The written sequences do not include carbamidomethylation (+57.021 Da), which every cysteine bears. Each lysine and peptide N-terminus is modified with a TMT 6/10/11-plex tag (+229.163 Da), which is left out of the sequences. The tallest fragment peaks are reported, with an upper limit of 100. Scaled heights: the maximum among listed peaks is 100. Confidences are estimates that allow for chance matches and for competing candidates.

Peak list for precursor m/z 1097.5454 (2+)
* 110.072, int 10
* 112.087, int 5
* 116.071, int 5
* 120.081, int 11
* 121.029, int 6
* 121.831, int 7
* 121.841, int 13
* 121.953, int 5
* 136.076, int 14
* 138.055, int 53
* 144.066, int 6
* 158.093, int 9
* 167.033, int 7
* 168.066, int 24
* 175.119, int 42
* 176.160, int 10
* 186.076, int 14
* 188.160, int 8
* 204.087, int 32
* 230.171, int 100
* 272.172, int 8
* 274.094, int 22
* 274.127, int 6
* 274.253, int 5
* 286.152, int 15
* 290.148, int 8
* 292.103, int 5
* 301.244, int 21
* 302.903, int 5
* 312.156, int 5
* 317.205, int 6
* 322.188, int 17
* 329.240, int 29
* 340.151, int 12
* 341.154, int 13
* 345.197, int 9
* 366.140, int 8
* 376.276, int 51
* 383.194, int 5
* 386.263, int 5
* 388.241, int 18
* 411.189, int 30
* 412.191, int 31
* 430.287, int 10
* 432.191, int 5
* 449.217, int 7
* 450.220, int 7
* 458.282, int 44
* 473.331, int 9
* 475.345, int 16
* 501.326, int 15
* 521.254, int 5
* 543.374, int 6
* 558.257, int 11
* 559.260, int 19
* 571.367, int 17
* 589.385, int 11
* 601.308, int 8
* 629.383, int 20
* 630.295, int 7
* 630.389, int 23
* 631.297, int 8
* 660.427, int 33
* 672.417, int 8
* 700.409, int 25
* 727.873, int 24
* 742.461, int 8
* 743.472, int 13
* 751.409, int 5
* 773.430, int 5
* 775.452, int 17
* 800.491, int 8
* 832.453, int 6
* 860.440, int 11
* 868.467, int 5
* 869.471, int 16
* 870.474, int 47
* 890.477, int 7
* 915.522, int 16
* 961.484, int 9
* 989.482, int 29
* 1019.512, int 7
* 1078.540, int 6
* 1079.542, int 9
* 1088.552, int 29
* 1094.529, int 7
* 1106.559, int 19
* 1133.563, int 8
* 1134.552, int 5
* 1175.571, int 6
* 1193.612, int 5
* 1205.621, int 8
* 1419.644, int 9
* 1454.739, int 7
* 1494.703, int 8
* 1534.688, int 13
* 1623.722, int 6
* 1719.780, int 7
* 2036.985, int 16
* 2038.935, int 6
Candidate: VELECEVSEDDANVK
Conf.: 90%
Competing matches: -
Mods: only the fixed ones
Molecular formula: C86[13C]8H154N20[15N]2O35S
Error: -5.2 ppm
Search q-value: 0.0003
Peak annotations: 230.171: tag ion; 301.244: a1; 329.240: b1; 376.276: y1; 430.287: a2; 458.282: b2; 475.345: y2; 543.374: a3; 571.367: b3; 589.385: y3; 660.427: y4; 672.417: a4; 700.409: b4; 775.452: y5; 860.440: b5; 890.477: y6; 961.484: a6; 989.482: b6; 1019.512: y7; 1088.552: b7; 1106.559: y8; 1175.571: b8; 1205.621: y9; 1419.644: b10; 1494.703: y11; 1534.688: b11; 1623.722: y12; 1719.780: b13

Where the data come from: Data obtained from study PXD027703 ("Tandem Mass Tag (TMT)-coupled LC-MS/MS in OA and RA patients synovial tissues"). Sample: Homo sapiens. The proteins had been digested by trypsin. Recorded with HCD fragmentation (instrument: Q Exactive).